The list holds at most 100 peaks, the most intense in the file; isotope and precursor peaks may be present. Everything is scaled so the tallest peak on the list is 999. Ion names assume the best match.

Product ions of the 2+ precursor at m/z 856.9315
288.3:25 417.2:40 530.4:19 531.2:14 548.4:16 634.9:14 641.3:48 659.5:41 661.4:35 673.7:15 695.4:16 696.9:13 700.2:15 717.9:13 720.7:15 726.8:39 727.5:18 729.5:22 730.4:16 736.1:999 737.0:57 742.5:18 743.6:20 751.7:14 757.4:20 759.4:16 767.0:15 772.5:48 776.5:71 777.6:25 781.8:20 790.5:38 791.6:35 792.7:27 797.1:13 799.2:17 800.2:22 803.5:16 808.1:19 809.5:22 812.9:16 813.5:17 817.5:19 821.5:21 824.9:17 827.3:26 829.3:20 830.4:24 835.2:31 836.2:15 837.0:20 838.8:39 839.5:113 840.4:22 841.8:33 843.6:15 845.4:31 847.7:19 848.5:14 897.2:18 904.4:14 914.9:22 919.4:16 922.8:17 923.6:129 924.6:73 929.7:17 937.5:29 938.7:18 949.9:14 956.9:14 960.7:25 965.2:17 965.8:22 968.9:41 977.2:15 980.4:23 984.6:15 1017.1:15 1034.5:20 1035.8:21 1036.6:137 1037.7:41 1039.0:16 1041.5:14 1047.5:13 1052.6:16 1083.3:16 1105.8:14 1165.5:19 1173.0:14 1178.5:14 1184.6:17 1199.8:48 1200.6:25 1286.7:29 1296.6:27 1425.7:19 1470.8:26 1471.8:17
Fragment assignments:
m/z 288.3: y2
m/z 417.2: y3
m/z 659.5: b6-H2O
m/z 661.4: y5
m/z 736.1: y12(2+)
m/z 772.5: b7-H2O
m/z 776.5: y6
m/z 777.6: y6 isotope
m/z 790.5: b7
m/z 923.6: y7
m/z 924.6: y7 isotope
m/z 937.5: b8
m/z 1034.5: b9-H2O
m/z 1036.6: y8
m/z 1037.7: y8 isotope
m/z 1199.8: y9
m/z 1200.6: y9 isotope
m/z 1286.7: y10
m/z 1296.6: b11
m/z 1470.8: y12
m/z 1471.8: y12 isotope
Proposed sequence: ELPSSYIFDMLELR - firm
Modifications: none | Calculated mass: 1711.8491 Da | Backbone bonds with an ion: 9 of 13 | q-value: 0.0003 | Neutral mass: 1711.848 Da | Order not shown by the fragments: E1-L2, P3-S4, M10-L11, L13-R14

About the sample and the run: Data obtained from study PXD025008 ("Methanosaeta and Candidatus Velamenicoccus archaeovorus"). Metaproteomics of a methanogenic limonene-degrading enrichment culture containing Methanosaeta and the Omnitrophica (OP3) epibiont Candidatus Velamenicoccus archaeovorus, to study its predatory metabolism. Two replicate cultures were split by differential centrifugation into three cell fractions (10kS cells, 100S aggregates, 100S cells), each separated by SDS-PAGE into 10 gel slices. The sample: run type: fraction series; organism: Methanosaeta and Candidatus Velamenicoccus archaeovorus (enrichment culture); material: cells; medium: methanogenic medium with limonene as carbon source; fraction: gel slice 02. The protein sample was treated with trypsin for digestion. Which instrument and fragmentation? LTQ Orbitrap Velos and CID. Expect fragment mass errors of up to 0.5 m/z.